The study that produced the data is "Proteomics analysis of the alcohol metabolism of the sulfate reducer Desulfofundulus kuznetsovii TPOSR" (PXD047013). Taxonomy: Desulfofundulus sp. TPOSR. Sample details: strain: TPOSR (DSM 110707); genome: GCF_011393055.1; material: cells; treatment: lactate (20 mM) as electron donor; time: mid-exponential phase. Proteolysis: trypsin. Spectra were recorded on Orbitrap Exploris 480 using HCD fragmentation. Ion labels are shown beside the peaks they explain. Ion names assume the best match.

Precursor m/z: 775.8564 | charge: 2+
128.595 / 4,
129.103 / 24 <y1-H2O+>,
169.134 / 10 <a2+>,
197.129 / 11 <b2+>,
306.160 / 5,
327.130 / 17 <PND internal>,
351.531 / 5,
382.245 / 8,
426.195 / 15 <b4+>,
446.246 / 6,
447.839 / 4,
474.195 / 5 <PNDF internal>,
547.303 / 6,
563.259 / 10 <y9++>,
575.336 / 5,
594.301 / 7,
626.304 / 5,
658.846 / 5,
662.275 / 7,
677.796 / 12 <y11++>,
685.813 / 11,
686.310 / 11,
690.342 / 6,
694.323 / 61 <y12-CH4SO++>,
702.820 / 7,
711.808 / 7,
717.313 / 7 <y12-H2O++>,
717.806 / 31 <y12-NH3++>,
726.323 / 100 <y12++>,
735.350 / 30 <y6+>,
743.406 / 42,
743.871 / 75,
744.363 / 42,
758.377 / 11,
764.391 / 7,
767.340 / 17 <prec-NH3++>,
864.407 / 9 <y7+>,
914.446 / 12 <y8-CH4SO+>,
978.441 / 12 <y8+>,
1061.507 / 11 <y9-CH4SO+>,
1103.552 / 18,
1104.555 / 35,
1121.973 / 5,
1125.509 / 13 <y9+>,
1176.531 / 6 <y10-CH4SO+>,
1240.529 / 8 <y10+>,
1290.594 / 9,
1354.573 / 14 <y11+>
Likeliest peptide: VPNDFNEGM(ox)NNRK, probability 99%
Monoisotopic mass: 1549.6943 Da | Precursor mass error: +2.5 ppm | Cleavages seen: 7 of 12 | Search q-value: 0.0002 | Protein match: 4Fe-4S dicluster domain-containing protein (GFC01_12465, A0A6N7ISM0) | Measured neutral mass: 1549.698 Da